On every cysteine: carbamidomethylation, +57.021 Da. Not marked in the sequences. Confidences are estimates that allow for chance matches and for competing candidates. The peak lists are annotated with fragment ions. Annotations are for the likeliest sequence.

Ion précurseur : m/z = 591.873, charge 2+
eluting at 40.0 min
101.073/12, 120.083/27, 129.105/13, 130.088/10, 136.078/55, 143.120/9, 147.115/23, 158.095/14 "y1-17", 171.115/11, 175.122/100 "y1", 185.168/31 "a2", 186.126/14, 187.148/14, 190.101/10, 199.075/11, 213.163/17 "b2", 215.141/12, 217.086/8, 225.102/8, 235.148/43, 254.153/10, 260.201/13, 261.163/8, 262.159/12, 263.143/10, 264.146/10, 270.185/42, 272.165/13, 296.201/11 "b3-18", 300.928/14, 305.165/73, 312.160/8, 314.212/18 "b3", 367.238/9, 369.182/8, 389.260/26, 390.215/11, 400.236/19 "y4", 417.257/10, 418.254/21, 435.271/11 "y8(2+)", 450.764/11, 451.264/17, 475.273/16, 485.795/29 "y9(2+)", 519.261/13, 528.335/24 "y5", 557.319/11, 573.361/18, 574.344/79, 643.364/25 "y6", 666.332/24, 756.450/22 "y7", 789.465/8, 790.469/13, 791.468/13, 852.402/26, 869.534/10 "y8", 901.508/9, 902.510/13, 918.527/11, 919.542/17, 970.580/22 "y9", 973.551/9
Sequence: LVTLLDKPAGR
Assignment confidence: 0.99
Other candidates: nothing close
Modifications: none
Molecular formula: C53H95N15O15
Theoretical neutral mass: 1181.7132 Da
Explained intensity: 28%
Measured neutral mass: 1181.731 Da
Order taken from the database: L1-V2, P8-G10
Further peaks fit a co-eluting peptide: ESLGEFESAGR [z=2] - 217.086 is b2, 390.215 is y4, 519.261 is y5, 666.332 is y6, 852.402 is y8

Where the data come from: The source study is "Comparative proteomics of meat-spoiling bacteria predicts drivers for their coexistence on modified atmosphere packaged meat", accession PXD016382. Experimental condition: material: bacterial cells; medium: meat simulation medium; time: exponential growth phase. Protease for the digest: trypsin. Recorded with HCD fragmentation (instrument: Q Exactive HF-X).